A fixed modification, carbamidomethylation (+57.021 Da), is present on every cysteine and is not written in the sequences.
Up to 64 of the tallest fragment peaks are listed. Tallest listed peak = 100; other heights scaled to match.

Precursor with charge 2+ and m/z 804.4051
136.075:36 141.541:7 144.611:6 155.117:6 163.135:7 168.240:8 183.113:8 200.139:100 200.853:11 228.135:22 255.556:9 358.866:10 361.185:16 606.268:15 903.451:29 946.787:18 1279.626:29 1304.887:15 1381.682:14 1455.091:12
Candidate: NITGGYVTQELAGER [very likely, 90%]
Modifications: none
Formula: C68H110N20O25
Error: +0.3 ppm
Intensity explained: 61%
Bonds covered: 4 of 14
Protein: Protochlorophyllide reductase (SEA0022, Q935X4)
Position in protein: 250-264
Species: Synechococcus elongatus
Observed mass: 1606.796 Da
Residues the ladder does not order: N1-I2, G4-V7, T8-A12, G13-R15
Fragment ions:
136.075 36 imm. Y
141.541 7 unassigned
144.611 6 unassigned
155.117 6 unassigned
163.135 7 unassigned
168.240 8 unassigned
183.113 8 unassigned
200.139 100 a2
200.853 11 unassigned
228.135 22 b2
255.556 9 unassigned
358.866 10 unassigned
361.185 16 y3
606.268 15 unassigned
903.451 29 y8
946.787 18 unassigned
1279.626 29 y12
1304.887 15 unassigned
1381.682 14 unassigned
1455.091 12 unassigned

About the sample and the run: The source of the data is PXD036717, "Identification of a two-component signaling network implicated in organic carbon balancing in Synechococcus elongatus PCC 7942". Taxonomy: Synechococcus elongatus PCC 7942 = FACHB-805. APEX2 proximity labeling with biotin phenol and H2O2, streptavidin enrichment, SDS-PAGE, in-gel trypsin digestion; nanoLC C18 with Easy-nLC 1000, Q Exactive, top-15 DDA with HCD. Recorded for this sample: strain: PCC 7942; material: cells; genotype: sucrose export strain (CscB-SPS); extract: streptavidin-enriched biotinylated proteins; comparison: NblS-APEX2 bait versus parent strain without fusion. Enzyme used for proteolysis: trypsin. MS instrument: Q Exactive. Note that fragments of known charge are reported as if singly charged.